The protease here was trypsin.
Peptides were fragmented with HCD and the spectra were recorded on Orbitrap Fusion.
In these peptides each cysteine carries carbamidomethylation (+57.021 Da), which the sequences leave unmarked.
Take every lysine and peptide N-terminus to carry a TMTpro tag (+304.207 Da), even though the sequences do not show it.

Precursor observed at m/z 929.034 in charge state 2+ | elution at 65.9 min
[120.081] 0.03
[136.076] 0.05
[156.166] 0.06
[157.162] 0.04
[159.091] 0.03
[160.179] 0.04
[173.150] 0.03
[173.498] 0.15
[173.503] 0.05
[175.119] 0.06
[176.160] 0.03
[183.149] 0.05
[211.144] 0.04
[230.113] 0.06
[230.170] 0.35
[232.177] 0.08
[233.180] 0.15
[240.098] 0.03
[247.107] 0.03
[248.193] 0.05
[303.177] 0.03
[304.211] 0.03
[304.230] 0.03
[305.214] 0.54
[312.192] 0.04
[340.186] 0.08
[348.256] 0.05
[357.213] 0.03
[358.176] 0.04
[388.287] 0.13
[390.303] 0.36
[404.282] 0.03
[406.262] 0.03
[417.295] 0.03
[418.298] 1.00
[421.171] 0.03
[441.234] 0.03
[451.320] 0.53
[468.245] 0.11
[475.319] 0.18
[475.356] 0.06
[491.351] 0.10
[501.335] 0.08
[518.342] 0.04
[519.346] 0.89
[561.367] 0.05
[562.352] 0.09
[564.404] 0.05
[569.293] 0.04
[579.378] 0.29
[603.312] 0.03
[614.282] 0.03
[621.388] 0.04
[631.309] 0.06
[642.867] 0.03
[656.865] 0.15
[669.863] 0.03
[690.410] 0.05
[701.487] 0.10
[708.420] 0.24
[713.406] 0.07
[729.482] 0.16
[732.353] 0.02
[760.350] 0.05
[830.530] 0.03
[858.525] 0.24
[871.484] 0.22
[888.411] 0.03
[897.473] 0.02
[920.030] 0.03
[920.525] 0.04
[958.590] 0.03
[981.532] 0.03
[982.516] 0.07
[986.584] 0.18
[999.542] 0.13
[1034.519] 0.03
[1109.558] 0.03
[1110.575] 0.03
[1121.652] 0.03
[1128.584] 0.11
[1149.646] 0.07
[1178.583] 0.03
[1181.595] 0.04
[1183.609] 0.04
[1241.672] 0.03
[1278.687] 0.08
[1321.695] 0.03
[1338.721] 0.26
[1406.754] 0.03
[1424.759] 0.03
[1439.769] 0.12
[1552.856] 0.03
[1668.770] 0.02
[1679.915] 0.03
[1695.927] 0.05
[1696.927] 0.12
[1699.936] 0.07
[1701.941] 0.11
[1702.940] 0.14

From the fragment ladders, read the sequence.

Precursor record: m/z 929.034 | charge 2+ | neutral mass 1856.053 Da.

y ladder from the C-terminus, baseline water + proton = 19.018:
y1 451.320: +432.302 = K(+304.21)
y2 579.378: +128.058 = Q
y3 708.420: +129.042 = E
y4 871.484: +163.064 = Y
y5 999.542: +128.058 = Q
y6 1128.584: +129.042 = E
y7 1241.672: +113.088 = L/I
y8 1338.721: +97.049 = P
y9 1439.769: +101.048 = T
The gap from the last y ion to the whole peptide (MH+) is 417.29, which corresponds to L/I with the terminal +304.21

b ions read from the N-terminal end; the starting point is a proton (1.007):
b1 418.298: +417.291 = L/I with the terminal +304.21
b2 519.346: +101.048 = T
b4 729.482: +210.136 = maybe L/I + P; order not shown
b5 858.525: +129.043 = E
b6 986.584: +128.059 = Q
b7 1149.646: +163.062 = Y
b8 1278.687: +129.041 = E
b9 1406.754: +128.067 = Q
End of the b ladder to MH+ - H2O: 432.30 = K(+304.21)

Peptide matched to the spectrum: LTPLEQYEQK, computed mass 1856.054 Da. These steps cannot tell L from I.

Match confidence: 0.99
Explained peaks: 451.32 is y1 | 579.38 is y2 | 708.42 is y3 | 871.48 is y4 | 999.54 is y5 | 1128.58 is y6 | 1241.67 is y7 | 1338.72 is y8 | 669.86 is y8 2+ | 1439.77 is y9 | 418.30 is b1 | 519.35 is b2 | 729.48 is b4 | 858.53 is b5 | 986.58 is b6 | 1149.65 is b7 | 1278.69 is b8 | 1406.75 is b9 | 561.37 is y2-H2O | 562.35 is y2-NH3 | 690.41 is y3-H2O | 981.53 is y5-H2O | 982.52 is y5-NH3 | 1110.58 is y6-H2O | 1321.70 is y8-NH3 | 501.34 is b2-H2O | 390.30 is a1 | 491.35 is a2 | 701.49 is a4 | 830.53 is a5 | 958.59 is a6 | 1121.65 is a7 | 920.03 is precursor-H2O 2+ | 920.53 is precursor-NH3 2+ | 183.15 is int PL-CO | 211.14 is int PL | 312.19 is int TPL | 340.19 is int PLE | 421.17 is int EQY | 441.23 is int TPLE | 468.25 is int PLEQ | 631.31 is int PLEQY | 760.35 is int PLEQYE | 136.08 is Y immonium | 305.21 is tag ion